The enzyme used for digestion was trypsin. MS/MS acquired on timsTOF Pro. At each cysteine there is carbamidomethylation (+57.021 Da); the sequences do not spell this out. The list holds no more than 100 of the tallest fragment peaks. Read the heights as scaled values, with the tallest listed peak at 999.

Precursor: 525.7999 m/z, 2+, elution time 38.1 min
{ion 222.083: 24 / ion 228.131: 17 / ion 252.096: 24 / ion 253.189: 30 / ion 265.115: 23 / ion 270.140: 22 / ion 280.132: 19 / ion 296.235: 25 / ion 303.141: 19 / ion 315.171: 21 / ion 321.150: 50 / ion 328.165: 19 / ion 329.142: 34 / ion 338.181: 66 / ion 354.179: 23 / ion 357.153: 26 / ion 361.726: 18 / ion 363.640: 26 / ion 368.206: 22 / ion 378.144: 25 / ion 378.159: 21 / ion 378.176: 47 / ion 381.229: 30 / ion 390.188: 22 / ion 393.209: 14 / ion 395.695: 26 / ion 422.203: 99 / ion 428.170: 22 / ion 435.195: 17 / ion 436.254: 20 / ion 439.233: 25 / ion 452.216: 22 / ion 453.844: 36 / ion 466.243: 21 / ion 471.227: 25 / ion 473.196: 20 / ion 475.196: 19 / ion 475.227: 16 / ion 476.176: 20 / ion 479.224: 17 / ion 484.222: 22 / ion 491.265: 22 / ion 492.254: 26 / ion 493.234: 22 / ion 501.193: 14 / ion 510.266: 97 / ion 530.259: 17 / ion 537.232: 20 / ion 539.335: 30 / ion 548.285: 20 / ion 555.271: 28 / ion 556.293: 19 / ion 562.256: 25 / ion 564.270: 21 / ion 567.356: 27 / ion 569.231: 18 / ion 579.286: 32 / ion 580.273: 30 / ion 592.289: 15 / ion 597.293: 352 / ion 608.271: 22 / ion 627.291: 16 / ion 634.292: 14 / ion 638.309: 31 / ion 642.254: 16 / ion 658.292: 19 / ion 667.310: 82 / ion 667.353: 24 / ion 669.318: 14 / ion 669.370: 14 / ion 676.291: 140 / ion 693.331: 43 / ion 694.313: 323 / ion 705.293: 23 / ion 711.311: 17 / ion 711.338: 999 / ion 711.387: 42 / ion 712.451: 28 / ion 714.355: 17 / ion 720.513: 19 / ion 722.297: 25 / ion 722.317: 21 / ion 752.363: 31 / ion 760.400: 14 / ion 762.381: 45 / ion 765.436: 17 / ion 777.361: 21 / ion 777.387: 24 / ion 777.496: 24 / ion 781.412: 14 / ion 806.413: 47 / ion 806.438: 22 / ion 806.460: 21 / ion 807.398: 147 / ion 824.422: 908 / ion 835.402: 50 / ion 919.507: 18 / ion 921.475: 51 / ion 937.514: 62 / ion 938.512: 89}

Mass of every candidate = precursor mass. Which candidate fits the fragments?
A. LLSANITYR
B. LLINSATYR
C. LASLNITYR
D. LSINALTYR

B
Matched fragment ions of the b and y series: 4 for A, 7 for B, 3 for C and 3 for D.

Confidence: 99%
Explained peaks: 711.338 = y6, 824.422 = y7, 597.293 = y5, 694.313 = y6-17, 807.398 = y7-17, 422.203 = y3-17, 510.266 = y4, 338.181 = y2, 937.514 = y8, 321.150 = y2-17, 806.413 = y7-18, 693.331 = y6-18, 579.286 = y5-18, 580.273 = y5-17, 492.254 = y4-18, 439.233 = y3, 265.115 = int TY, 493.234 = y4-17, 919.507 = y8-18, 228.131 = int IN